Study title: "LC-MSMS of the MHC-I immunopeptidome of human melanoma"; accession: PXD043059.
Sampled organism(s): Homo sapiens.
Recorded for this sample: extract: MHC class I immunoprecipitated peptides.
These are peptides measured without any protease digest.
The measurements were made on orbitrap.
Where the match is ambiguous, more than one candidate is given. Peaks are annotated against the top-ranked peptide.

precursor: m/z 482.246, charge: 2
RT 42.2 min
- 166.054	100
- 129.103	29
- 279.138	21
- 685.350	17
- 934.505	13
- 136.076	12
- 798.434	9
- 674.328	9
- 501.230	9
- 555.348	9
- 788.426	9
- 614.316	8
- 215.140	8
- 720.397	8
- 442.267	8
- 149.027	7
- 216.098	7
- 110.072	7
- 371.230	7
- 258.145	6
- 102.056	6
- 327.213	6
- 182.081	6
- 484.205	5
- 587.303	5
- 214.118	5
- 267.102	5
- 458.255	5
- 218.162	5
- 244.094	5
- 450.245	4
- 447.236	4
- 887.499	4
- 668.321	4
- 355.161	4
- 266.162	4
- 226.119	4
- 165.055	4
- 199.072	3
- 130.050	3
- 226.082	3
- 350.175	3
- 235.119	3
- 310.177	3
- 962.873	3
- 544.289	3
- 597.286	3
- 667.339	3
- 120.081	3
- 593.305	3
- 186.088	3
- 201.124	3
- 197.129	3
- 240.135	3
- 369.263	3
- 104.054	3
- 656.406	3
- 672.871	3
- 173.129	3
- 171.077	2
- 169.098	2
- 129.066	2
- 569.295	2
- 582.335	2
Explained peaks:
166.054: y_1
279.138: y_2
350.175: y_3
720.397: y_6
244.094: b_2
501.230: b_4
614.316: b_5
685.350: b_6
798.434: b_7
215.140: y_2-CH4SO
226.082: b_2-H2O
355.161: b_3-NH3
484.205: b_4-NH3
597.286: b_5-NH3
667.339: b_6-H2O
668.321: b_6-NH3
216.098: a_2
450.245: precursor-CH4SO++
240.135: internal-EK-H2O
258.145: internal-EK
371.230: internal-KEI
442.267: internal-KEIA
102.056: imm(E)
104.054: imm(M)
Sequences that fit:
#1 NEKEIALM(ox)	0.99
Theoretical neutral mass: 962.4743 Da
Intensity explained: 55%
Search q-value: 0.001
Protein: Kynureninase (KYNU, Q16719)
Location: 127-134
Organism: Homo sapiens
Probable co-eluting peptide: RAVMESINPHKY (3+, m/z 482.25): y_1 182.081, y_2 310.177, b_3 327.213, y_3 447.236, b_4 458.255, y_4 544.289, b_6 674.328